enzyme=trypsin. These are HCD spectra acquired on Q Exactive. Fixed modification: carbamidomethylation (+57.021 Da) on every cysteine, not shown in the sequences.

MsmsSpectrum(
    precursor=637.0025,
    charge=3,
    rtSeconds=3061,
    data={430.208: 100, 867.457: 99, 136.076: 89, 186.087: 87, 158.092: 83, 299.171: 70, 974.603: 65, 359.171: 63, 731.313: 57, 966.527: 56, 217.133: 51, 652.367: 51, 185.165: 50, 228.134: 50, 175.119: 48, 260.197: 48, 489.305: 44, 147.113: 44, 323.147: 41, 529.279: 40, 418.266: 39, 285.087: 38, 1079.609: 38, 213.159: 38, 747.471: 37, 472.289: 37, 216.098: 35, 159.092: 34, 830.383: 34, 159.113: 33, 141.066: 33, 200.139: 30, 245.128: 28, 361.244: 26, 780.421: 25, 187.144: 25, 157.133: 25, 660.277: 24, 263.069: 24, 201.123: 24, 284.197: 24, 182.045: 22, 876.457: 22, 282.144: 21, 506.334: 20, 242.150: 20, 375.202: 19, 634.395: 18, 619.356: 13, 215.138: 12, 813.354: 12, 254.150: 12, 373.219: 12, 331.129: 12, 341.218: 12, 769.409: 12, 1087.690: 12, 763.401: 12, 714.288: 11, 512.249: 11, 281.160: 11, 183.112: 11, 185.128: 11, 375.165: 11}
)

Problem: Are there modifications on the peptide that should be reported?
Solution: No, there is none to report.

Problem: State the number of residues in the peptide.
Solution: 17 amino acid residues.

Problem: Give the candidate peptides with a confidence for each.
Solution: WDPFNAVIVSQYAGTLK 99%

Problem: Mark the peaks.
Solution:
136.076 → immonium Y
147.113 → y1
159.092 → immonium W
201.123 → y4-NH3(2+)
260.197 → y2
284.197 → int. AVI
359.171 → int. PFN
361.244 → y3
418.266 → y4
430.208 → int. PFNA
489.305 → y5
529.279 → int. PFNAV
652.367 → y6
660.277 → b5
714.288 → b6-NH3
731.313 → b6
763.401 → y7-NH3
780.421 → y7
813.354 → b7-NH3
830.383 → b7
867.457 → y8
966.527 → y9
1079.609 → y10

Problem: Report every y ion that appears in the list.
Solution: y1, y2, y3, y4, y5, y6, y7, y8, y9 and y10.

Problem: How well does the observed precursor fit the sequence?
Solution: Theoretical m/z = 637.0000, thus error = +3.9 ppm.

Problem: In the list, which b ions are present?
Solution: b5, b6 and b7.

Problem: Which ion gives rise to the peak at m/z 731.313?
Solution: m/z 731.313 is due to b6, that is, the first 6 residues (WDPFNA), charge 1+.